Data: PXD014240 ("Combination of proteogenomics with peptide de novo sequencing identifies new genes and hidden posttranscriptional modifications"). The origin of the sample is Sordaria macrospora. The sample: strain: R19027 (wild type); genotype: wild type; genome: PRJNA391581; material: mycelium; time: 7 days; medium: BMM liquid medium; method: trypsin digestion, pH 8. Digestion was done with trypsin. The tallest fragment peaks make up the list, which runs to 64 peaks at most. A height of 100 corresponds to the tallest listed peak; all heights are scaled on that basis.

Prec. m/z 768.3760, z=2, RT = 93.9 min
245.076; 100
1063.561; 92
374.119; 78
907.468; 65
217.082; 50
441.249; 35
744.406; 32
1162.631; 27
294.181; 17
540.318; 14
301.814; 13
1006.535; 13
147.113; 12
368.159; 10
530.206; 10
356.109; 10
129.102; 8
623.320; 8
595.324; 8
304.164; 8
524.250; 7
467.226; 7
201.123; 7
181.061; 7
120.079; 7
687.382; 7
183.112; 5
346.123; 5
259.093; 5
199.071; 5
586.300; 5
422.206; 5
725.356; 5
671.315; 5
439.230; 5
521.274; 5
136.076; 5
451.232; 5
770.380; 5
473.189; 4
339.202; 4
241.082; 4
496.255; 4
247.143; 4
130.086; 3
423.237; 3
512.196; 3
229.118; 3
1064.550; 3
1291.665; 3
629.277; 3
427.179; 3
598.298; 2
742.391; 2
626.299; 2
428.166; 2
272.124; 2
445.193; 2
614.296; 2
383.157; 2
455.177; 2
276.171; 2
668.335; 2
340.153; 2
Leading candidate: DEEVGVYGFVFFK
Match probability: 99%
Also possible: none
Modifications: none | Formula: C75H102N14O21 | Intensity explained: 85% | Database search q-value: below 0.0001 | From protein: Calpain catalytic domain-containing protein (SMACR_04079, A0A8S8ZMG9) | Organism: Sordaria macrospora | Observed mass: 1534.737 Da | Stretches of unproven order: D1-E2
Explained peaks: b2 (245.076), y9 (1063.561), b3 (374.119), y7 (907.468), a2 (217.082), y3 (441.249), y6 (744.406), y10 (1162.631), y2 (294.181), y4 (540.318), y8 (1006.535), y1 (147.113), YGF internal (368.159), b5 (530.206), b3-H2O (356.109), y1-H2O (129.102), GFV internal (304.164), VYGF internal (467.226), EV-CO internal (201.123), imm F (120.079), y5 (687.382), a3 (346.123), EE internal (259.093), imm Y (136.076), GFVF internal (451.232), b4 (473.189), EE-H2O internal (241.082), FV internal (247.143), y1-NH3 (130.086), y3-H2O (423.237), b5-H2O (512.196), EV internal (229.118), y11 (1291.665), b6 (629.277), a4 (445.193), b4-H2O (455.177), y2-H2O (276.171)